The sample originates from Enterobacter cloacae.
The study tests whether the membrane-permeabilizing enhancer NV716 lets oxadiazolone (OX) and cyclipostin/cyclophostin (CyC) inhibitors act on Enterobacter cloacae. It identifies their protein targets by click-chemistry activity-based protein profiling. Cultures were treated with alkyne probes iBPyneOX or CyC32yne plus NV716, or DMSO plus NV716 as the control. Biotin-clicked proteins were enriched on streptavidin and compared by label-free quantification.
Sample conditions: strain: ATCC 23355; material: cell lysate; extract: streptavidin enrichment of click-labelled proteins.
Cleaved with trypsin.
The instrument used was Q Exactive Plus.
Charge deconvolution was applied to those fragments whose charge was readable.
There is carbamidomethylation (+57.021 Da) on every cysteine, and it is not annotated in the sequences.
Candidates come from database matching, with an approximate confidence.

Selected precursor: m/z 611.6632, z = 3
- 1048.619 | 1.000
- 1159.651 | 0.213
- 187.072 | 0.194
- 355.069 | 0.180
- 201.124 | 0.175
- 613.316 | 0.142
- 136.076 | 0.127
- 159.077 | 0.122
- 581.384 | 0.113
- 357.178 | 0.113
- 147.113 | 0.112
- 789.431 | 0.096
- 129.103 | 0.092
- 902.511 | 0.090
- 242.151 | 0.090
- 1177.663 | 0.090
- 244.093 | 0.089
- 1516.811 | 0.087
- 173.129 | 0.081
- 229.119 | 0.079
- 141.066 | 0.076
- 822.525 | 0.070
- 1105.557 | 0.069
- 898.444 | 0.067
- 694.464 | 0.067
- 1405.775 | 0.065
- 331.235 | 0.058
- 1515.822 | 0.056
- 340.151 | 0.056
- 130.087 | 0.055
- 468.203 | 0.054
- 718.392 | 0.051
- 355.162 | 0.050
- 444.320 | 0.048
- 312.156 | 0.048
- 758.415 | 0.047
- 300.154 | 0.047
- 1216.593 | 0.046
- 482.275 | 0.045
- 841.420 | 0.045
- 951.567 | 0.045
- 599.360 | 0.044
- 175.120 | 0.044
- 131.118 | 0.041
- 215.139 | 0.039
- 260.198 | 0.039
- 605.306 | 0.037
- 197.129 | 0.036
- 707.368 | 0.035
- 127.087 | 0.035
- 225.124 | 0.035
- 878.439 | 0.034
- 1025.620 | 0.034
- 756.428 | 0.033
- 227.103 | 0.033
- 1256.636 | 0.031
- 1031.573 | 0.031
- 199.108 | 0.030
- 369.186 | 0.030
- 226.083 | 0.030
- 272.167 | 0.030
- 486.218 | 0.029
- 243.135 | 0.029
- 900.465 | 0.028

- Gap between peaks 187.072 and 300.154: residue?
  gap=113.082; residue=leucine or isoleucine (L/I); residue mass=113.084

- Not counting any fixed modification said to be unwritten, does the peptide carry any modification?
  None.

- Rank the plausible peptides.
  GEIQDIEPEQIHLAIK - 99%

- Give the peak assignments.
  147.113 = y(1) | 260.198 = y(2) | 331.235 = y(3) | 444.320 = y(4) | 581.384 = y(5) | 694.464 = y(6) | 822.525 = y(7) | 951.567 = y(8) | 1048.619 = y(9) | 1177.663 = y(10) | 1405.775 = y(12) | 187.072 = b(2) | 300.154 = b(3) | 129.103 = y(1)-H2O | 130.087 = y(1)-NH3 | 1159.651 = y(10)-H2O | 1515.822 = y(13)-H2O | 1516.811 = y(13)-NH3 | 758.415 = y(13)-H2O²⁺ | 159.077 = a(2) | 199.108 = EP-CO internal | 201.124 = DI-CO internal | 215.139 = EI-CO internal | 225.124 = EI-H2O internal | 227.103 = EP internal | 229.119 = DI internal | 242.151 = IQ internal | 243.135 = EI internal | 244.093 = QD internal | 355.162 = PEQ internal | 357.178 = IQD internal | 486.218 = EIQD internal | 605.306 = PEQIH internal | 718.392 = PEQIHL internal